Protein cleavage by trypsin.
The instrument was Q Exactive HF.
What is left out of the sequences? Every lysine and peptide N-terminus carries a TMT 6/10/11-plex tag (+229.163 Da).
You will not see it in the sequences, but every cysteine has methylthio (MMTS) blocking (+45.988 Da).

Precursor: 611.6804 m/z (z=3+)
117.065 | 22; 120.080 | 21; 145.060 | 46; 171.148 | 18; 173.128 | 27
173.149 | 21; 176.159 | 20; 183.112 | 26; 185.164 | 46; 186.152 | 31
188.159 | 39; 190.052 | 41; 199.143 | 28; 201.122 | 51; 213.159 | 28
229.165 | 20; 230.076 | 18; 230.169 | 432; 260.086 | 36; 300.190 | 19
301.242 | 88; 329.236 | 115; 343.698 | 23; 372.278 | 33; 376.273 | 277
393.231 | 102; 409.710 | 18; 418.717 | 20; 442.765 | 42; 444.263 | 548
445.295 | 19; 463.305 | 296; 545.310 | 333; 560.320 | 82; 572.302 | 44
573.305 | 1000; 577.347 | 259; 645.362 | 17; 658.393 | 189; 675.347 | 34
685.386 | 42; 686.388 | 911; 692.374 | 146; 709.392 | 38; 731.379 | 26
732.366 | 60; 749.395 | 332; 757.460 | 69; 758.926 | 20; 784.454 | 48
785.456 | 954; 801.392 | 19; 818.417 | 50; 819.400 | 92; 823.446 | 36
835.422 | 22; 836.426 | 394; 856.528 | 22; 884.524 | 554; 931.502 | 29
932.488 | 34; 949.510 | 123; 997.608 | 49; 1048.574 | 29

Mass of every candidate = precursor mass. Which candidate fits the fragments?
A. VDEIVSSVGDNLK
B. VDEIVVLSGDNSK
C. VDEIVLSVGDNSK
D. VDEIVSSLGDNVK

The answer is B. Matched b and y ions by option: 7 for A, 16 for B, 11 for C and 7 for D.

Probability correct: 99%
Peak annotations: 117.065 internal SG-CO, 145.060 internal SG, 171.148 internal VV-CO, 173.128 internal LS-CO, 183.112 internal LS-H2O, 185.164 internal IV-CO, 199.143 internal VV, 201.122 internal LS, 213.159 internal IV, 230.076 internal DN, 230.169 tag ion, 260.086 internal SGD, 300.190 internal VLS, 301.242 a1, 329.236 b1, 376.273 y1, 409.710 y6-H2O++, 418.717 y6++, 444.263 b2, 445.295 y2-H2O, 463.305 y2, 545.310 a3, 560.320 y3-NH3, 573.305 b3, 577.347 y3, 658.393 a4, 675.347 y4-NH3, 686.388 b4, 692.374 y4, 731.379 y5-H2O, 732.366 y5-NH3, 749.395 y5, 757.460 a5, 785.456 b5, 818.417 y6-H2O, 819.400 y6-NH3, 836.426 y6, 856.528 a6, 884.524 b6, 931.502 y7-H2O, 932.488 y7-NH3, 949.510 y7, 997.608 b7, 1048.574 y8